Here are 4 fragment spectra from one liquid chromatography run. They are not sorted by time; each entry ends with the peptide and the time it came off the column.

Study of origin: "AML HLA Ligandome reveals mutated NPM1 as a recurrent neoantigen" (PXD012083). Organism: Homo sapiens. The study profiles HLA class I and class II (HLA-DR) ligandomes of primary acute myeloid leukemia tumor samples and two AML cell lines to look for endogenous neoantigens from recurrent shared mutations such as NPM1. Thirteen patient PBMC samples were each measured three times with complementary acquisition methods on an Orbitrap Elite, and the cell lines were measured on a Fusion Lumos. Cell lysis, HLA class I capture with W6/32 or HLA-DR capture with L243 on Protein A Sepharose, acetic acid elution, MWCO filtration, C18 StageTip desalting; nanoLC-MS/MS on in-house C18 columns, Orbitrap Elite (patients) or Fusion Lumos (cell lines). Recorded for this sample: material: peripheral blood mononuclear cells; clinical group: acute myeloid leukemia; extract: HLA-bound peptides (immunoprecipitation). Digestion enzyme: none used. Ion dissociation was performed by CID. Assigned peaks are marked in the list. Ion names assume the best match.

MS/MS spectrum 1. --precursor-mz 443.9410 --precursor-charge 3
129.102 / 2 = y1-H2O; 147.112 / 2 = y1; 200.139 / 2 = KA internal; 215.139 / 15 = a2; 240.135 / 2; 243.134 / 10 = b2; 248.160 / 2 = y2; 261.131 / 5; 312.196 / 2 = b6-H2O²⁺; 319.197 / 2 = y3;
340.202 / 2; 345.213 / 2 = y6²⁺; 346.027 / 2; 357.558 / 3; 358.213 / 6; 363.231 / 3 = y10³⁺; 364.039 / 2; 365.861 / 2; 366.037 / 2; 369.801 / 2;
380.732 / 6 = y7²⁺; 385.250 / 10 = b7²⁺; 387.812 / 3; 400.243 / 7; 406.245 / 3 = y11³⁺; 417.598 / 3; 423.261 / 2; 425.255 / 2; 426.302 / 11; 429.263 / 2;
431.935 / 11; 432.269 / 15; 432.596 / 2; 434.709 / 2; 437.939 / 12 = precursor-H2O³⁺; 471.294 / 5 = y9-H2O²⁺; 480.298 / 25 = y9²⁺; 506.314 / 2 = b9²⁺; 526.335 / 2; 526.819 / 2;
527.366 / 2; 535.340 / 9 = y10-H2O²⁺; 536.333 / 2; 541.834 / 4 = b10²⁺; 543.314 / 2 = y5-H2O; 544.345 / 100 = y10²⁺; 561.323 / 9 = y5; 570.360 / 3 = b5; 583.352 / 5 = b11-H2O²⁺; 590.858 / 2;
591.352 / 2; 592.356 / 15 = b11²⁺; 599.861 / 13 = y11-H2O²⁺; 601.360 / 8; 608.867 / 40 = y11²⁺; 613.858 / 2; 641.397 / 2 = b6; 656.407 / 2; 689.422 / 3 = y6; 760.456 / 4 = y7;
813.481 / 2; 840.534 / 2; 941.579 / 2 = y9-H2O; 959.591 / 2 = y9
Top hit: LEKAKAKELATK
Confidence: very strong
Retention time: 22.5 min

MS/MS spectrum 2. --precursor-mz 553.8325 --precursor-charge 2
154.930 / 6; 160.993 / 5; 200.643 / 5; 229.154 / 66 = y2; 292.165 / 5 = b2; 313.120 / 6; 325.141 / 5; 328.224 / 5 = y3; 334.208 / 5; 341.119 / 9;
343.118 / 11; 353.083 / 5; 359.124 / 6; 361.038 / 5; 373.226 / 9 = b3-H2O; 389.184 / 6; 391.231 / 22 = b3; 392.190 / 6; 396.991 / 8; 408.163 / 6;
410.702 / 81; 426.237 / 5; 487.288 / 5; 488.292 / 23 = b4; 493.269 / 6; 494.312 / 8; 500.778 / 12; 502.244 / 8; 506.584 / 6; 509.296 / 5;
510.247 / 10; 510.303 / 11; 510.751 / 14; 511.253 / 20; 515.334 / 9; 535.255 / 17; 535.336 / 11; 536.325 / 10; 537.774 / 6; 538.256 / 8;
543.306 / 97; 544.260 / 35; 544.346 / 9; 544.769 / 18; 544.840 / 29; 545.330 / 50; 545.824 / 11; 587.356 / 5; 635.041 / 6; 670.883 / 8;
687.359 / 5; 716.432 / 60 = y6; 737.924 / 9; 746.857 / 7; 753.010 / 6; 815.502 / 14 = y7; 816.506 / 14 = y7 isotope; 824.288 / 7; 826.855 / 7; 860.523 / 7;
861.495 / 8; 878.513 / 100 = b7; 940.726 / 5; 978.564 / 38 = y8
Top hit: KYVPKYVPL
Confidence: very strong
Retention time: 94.0 min

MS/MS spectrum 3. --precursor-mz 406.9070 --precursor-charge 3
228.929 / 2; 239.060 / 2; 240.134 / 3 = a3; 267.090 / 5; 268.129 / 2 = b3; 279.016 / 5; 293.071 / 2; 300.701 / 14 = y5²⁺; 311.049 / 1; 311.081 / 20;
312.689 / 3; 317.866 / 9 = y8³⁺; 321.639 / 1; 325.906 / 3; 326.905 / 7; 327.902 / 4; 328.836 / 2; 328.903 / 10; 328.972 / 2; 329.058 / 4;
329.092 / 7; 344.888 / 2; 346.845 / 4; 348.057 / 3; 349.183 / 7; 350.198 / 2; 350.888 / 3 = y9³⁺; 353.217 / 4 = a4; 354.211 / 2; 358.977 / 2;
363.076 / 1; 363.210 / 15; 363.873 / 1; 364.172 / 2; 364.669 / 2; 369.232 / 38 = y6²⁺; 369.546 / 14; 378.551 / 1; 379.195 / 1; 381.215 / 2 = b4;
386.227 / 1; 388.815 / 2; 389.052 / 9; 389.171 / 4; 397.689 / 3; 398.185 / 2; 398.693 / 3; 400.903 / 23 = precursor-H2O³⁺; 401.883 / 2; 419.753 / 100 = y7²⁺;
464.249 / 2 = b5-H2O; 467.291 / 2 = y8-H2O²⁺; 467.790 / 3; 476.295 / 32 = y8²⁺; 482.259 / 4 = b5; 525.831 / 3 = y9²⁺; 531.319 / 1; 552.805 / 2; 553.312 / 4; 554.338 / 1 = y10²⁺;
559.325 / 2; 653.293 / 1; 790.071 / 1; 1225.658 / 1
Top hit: (pyro)-QGVLTHGRVRL
Confidence: very strong
Retention time: 99.1 min

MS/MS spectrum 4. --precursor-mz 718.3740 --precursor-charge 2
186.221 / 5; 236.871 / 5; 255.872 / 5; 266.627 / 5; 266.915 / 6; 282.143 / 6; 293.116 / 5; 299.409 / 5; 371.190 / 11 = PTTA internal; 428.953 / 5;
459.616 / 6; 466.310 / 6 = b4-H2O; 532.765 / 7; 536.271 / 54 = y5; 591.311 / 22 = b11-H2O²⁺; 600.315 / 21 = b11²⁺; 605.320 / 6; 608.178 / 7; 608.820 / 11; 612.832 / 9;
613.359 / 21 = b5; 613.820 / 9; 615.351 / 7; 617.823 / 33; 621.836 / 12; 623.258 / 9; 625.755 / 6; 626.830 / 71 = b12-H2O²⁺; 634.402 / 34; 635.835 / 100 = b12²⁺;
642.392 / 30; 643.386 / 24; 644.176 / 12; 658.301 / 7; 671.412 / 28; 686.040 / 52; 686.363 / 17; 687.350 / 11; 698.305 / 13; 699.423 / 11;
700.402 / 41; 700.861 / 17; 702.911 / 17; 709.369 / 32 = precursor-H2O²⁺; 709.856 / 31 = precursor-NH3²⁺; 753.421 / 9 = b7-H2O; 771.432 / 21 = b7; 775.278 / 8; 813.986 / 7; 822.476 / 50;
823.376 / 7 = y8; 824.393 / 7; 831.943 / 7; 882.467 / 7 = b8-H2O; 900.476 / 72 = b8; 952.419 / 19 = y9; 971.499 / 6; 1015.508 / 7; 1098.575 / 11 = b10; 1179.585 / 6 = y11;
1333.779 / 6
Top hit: KQKVEGTEPTTAF
Confidence: very strong
Retention time: 61.8 min